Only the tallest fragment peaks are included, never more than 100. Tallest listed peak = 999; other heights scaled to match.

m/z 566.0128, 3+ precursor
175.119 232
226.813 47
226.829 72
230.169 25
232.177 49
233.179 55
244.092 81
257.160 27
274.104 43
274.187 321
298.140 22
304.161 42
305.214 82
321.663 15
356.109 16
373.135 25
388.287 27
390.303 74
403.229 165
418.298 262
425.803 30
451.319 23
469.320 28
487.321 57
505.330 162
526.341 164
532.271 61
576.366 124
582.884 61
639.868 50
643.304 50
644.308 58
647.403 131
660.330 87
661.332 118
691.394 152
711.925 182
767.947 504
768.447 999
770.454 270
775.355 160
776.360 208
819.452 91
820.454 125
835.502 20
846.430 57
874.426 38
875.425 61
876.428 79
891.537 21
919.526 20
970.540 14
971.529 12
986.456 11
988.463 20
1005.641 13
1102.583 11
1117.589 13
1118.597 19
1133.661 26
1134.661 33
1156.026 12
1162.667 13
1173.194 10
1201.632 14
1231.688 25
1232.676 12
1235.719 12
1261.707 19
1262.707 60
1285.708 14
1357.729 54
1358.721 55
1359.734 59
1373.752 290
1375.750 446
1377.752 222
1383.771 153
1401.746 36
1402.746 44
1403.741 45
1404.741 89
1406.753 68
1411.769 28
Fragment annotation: y_1 = 175.119, y_2-NH3 = 257.160, y_2 = 274.187, cleaved tag = 305.214, a_1 = 390.303, y_3 = 403.229, b_1 = 418.298, b_2^2 = 425.803, b_3^2 = 469.320, b_4^2 = 526.341, y_4 = 532.271, b_5^2 = 582.884, y_8^2 = 639.868, b_6^2 = 647.403, b_7^2 = 711.925, y_7 = 846.430, y_8-NH3 = 1261.707
Best candidate: (+304.21)-LK(+304.21)SNIEEVR (prob. 99%)
Modifications: a TMTpro tag on the N-terminus and a TMTpro tag on K2; Precursor mass error: -0.6 ppm; Bonds covered: 8 of 8

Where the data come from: Proteins were cut into peptides with trypsin. MS instrument: Orbitrap Fusion Lumos.